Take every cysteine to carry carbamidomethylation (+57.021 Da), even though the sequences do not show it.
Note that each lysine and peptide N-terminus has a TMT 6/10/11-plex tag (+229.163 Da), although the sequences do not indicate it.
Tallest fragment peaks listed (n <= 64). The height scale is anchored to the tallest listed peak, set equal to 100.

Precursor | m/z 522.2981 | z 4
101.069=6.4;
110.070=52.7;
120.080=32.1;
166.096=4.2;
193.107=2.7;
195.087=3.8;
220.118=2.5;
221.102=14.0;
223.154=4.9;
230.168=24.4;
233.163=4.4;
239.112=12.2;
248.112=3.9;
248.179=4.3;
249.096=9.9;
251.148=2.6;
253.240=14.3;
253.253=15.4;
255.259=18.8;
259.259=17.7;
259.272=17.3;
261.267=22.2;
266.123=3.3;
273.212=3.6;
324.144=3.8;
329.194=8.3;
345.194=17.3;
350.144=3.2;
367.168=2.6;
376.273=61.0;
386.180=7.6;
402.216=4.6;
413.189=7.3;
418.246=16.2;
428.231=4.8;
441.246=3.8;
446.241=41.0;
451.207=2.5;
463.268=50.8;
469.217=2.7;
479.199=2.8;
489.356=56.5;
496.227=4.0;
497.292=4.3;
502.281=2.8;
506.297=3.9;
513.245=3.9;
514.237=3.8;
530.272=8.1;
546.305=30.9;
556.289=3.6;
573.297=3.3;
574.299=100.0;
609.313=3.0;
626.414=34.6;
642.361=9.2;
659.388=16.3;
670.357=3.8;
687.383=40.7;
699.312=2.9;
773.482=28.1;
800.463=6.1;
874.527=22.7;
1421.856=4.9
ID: DTQLLFQHTFHIK - 0.99
PTMs: only the fixed ones
Chemical formula: C92[13C]8H154N22[15N]2O24
Precursor error: -6.9 ppm
Cleavages seen: 11 of 12
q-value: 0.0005
Measured neutral mass: 2085.163 Da
Marked peaks:
- 101.069: immonium Q
- 110.070: immonium H
- 120.080: immonium F
- 221.102: HT-H2O internal
- 223.154: HI-CO internal
- 230.168: whole tag
- 239.112: HT internal
- 251.148: HI internal
- 266.123: QH internal
- 345.194: b1
- 367.168: QHT internal
- 376.273: y1
- 386.180: HTF internal
- 413.189: FQH internal
- 418.246: a2
- 428.231: b2-H2O
- 446.241: b2
- 489.356: y2
- 497.292: y6-H2O^2
- 506.297: y6^2
- 514.237: FQHT internal
- 546.305: a3
- 556.289: b3-H2O
- 574.299: b3
- 626.414: y3
- 659.388: a4
- 670.357: b4-NH3
- 687.383: b4
- 773.482: y4
- 800.463: b5
- 874.527: y5

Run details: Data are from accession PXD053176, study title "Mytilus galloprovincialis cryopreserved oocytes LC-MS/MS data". Sample origin: Mytilus galloprovincialis. Sample details: material: oocytes; multiplexed conditions: seawater control, DMSO 1.5 M, ethylene glycol 1.5 M, each cryoprotectant with flash freezing or monitored slow freezing; fraction: 7. The peptides result from digestion with trypsin. Measured on LTQ Orbitrap Elite.